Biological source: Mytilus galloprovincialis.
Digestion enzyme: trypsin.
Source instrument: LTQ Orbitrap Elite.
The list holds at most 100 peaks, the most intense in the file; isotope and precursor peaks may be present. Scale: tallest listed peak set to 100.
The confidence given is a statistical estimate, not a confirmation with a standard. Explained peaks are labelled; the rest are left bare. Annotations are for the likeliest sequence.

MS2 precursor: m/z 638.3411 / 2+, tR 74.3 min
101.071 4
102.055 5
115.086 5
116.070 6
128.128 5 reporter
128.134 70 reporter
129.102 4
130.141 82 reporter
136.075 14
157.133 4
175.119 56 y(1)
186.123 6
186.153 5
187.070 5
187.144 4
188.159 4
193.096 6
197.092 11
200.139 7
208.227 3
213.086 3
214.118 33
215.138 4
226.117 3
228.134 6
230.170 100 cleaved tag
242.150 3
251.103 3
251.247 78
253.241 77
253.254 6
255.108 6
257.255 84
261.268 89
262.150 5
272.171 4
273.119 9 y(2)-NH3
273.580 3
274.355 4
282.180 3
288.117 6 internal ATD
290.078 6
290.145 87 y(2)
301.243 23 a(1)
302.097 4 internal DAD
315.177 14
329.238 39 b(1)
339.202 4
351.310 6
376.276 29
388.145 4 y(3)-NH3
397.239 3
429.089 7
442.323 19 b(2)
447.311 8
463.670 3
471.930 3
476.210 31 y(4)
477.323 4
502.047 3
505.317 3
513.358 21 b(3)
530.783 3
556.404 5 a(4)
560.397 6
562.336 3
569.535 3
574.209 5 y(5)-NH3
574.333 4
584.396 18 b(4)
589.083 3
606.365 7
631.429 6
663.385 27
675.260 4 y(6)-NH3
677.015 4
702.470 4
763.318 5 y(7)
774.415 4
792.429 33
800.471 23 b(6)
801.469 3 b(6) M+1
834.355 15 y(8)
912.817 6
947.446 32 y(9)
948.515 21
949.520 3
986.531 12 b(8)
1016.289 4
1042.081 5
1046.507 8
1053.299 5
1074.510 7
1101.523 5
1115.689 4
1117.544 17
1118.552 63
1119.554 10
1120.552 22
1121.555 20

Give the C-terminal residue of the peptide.
R, arginine.

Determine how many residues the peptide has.
Peptide length = 10 residues.

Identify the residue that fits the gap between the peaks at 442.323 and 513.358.
Observed difference: 71.035. Matching residue: alanine (A). Residue mass: 71.037.

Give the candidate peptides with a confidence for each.
* (+229.16)-VLAATDADDR (prob. 99%)

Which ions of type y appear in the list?
y1, y2, y4, y7, y8 and y9.

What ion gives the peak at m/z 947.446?
At m/z 947.446 the ion is y(9), which denotes the last 9 residues (LAATDADDR), charge 1+.